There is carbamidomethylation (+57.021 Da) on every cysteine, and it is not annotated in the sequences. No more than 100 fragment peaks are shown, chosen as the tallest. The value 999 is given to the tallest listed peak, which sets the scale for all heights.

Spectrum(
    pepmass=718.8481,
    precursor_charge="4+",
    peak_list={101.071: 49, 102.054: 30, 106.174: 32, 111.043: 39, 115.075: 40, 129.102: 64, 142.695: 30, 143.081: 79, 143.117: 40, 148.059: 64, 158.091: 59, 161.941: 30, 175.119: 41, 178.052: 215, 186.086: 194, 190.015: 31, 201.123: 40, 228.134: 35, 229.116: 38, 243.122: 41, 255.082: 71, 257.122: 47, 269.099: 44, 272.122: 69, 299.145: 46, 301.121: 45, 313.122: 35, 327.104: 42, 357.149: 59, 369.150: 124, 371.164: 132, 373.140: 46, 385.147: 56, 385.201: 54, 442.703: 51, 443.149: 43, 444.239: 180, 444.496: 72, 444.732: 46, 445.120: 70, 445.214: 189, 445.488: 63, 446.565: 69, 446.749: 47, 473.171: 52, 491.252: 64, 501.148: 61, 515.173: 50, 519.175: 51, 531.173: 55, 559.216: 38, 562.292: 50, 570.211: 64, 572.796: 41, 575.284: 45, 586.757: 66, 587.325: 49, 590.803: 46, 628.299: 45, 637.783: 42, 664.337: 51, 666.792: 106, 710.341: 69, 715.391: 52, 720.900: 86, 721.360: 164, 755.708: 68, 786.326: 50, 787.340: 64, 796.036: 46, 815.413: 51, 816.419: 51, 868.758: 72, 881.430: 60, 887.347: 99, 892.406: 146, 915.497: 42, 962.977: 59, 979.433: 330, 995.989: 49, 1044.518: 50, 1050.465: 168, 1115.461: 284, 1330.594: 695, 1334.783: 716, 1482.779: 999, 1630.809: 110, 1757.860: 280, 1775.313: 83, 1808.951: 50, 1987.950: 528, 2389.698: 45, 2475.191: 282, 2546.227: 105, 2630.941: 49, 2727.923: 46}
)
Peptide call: NAASQQDAVTEGAM[Oxidation]PAATGKDQPPSTGKK
Match confidence: highly likely, 90%
Formula: C117H194N36O46S | Calculated mass: 2871.3669 Da | Precursor error: -1.2 ppm | Explained intensity: 24% | Protein: Myb-binding protein 1A (Mybbp1a, Q7TPV4) | Residues: 1195-1223 | Precursor neutral mass: 2871.363 Da | Residues the ladder does not order: N1-A2, S4-A8, T10-E11, G12-A13, P15-K29
Labelled peaks: {"immonium Q": 101.071, "immonium E": 102.054, "y1-18": 129.102, "a2": 158.091, "b2": 186.086, "b3": 257.122, "b8": 786.326, "y16^2": 815.413, "y15": 1482.779, "y18": 1757.860, "y20": 1987.950}

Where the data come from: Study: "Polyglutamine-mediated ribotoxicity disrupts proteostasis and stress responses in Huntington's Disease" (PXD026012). The study covers Homo sapiens and Mus musculus. Proteolysis: trypsin. Charge deconvolution was applied to those fragments whose charge was readable.